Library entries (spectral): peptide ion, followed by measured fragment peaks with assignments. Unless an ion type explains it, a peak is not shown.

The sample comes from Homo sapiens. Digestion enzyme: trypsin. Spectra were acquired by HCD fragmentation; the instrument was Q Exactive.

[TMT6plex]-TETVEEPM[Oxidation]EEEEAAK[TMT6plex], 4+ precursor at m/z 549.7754
m/z: 230.170 Int.: 62 [cleaved tag]
m/z: 331.218 Int.: 9 [b1]
m/z: 376.276 Int.: 100 [y1]
m/z: 447.313 Int.: 67 [y2]
m/z: 460.260 Int.: 15 [b2]
m/z: 518.348 Int.: 18 [y3]
m/z: 543.298 Int.: 9 [b3-H2O]
m/z: 561.309 Int.: 28 [b3]
m/z: 660.375 Int.: 9 [b4]
m/z: 789.422 Int.: 22 [b5]
m/z: 918.461 Int.: 42 [b6]
Posterior probability: 90%

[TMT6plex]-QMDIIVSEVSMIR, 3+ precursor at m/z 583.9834
m/z: 158.092 Int.: 2 [y1-NH3]
m/z: 175.119 Int.: 13 [y1]
m/z: 189.087 Int.: 3 [internal SE-CO]
m/z: 217.082 Int.: 7 [internal SE]
m/z: 230.170 Int.: 13 [cleaved tag]
m/z: 271.177 Int.: 6 [y2-NH3]
m/z: 288.203 Int.: 3 [y2]
m/z: 298.141 Int.: 4 [internal VSE-H2O]
m/z: 316.150 Int.: 5 [internal VSE]
m/z: 330.234 Int.: 2 [a1]
m/z: 358.229 Int.: 10 [b1]
m/z: 419.244 Int.: 3 [y3]
m/z: 489.269 Int.: 3 [b2]
m/z: 506.275 Int.: 13 [y4]
m/z: 604.296 Int.: 100 [b3]
m/z: 605.344 Int.: 15 [y5]
m/z: 689.385 Int.: 4 [a4]
m/z: 716.380 Int.: 5 [y6-H2O]
m/z: 717.380 Int.: 51 [b4]
m/z: 734.387 Int.: 9 [y6]
m/z: 802.469 Int.: 4 [a5]
m/z: 821.418 Int.: 31 [y7]
m/z: 830.464 Int.: 23 [b5]
m/z: 902.474 Int.: 3 [y8-H2O]
m/z: 920.486 Int.: 16 [y8]
Posterior probability: 99%

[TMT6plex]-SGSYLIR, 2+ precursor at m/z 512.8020
m/z: 136.076 Int.: 28 [immonium Y]
m/z: 158.092 Int.: 14 [y1-NH3]
m/z: 175.119 Int.: 64 [y1]
m/z: 230.170 Int.: 100 [cleaved tag]
m/z: 271.177 Int.: 10 [y2-NH3]
m/z: 289.207 Int.: 7 [a1]
m/z: 317.202 Int.: 10 [b1]
m/z: 433.260 Int.: 6 [a3]
m/z: 443.244 Int.: 4 [b3-H2O]
m/z: 461.256 Int.: 26 [b3]
m/z: 503.798 Int.: 7 [parent-H2O²⁺]
m/z: 596.322 Int.: 26 [a4]
m/z: 606.307 Int.: 8 [b4-H2O]
m/z: 624.318 Int.: 72 [b4]
m/z: 708.407 Int.: 6 [y6]
m/z: 709.407 Int.: 18 [a5]
m/z: 737.403 Int.: 45 [b5]
Posterior probability: 98%

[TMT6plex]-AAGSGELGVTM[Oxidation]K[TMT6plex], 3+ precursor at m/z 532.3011
m/z: 230.170 Int.: 85 [cleaved tag]
m/z: 273.213 Int.: 19 [a1]
m/z: 280.684 Int.: 12 [y3-CH4SO²⁺]
m/z: 301.207 Int.: 30 [b1]
m/z: 312.683 Int.: 11 [y3²⁺]
m/z: 344.250 Int.: 6 [a2]
m/z: 372.244 Int.: 21 [b2]
m/z: 376.276 Int.: 66 [y1]
m/z: 429.266 Int.: 9 [b3]
m/z: 459.313 Int.: 29 [y2-CH4SO]
m/z: 516.298 Int.: 15 [b4]
m/z: 523.312 Int.: 15 [y2]
m/z: 560.360 Int.: 51 [y3-CH4SO]
m/z: 573.319 Int.: 29 [b5]
m/z: 624.360 Int.: 25 [y3]
m/z: 674.368 Int.: 29 [a6]
m/z: 702.362 Int.: 100 [b6]
m/z: 716.452 Int.: 12 [y5-CH4SO]
m/z: 787.451 Int.: 8 [a7]
m/z: 815.445 Int.: 14 [b7]
m/z: 872.468 Int.: 42 [b8]
Posterior probability: 99%